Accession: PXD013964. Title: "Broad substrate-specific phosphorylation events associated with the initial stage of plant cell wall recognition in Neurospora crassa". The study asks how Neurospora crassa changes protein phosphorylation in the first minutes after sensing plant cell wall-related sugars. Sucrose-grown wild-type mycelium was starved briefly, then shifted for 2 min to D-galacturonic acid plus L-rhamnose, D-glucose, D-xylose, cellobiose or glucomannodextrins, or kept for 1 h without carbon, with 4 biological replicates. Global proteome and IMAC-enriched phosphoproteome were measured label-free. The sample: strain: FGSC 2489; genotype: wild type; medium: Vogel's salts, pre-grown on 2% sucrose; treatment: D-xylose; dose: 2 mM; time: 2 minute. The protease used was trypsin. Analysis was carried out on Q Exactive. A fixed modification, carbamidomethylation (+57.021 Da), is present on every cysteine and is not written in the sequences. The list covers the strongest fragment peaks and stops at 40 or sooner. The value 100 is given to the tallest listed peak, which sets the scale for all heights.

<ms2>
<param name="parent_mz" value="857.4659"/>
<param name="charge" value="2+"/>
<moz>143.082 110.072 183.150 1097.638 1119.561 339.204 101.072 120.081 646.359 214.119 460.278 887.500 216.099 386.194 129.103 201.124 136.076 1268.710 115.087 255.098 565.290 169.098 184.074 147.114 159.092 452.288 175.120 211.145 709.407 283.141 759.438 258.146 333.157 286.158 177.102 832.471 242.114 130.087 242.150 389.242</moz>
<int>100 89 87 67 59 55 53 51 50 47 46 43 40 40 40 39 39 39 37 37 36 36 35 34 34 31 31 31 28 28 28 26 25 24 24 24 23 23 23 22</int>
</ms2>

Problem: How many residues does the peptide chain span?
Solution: Its length is 16 residues.

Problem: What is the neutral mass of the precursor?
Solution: 1712.917 Da, the result of (m/z minus 1.00728) times 2.

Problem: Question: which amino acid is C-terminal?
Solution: K, lysine.

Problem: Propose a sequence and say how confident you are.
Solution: AAASTNTPIQLWALEK
ID confidence: secure, 99%

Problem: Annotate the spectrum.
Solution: immonium Q (101.072); a2+ (115.087); y1-H2O+ (129.103); y1-NH3+ (130.087); b2+ (143.082); y1+ (147.114); immonium W (159.092); b3+ (214.119); y2-H2O+ (258.146); b4-H2O+ (283.141); int(PIQ) (339.204); y3+ (389.242); int(PIQL) (452.288); y4+ (460.278); y5+ (646.359); int(PIQLWA) (709.407); y6+ (759.438); y7+ (887.500); y9+ (1097.638)

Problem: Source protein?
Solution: Protein arginine N-methyltransferase (pp-2, V5INM3), residues 476 to 491.

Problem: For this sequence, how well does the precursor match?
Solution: The deviation from the calculated m/z of 857.4621 is +4.4 ppm.

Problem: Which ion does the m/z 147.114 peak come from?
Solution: Ion: y1+. m/z: 147.114. Corresponds to the last residue (K), charge 1+.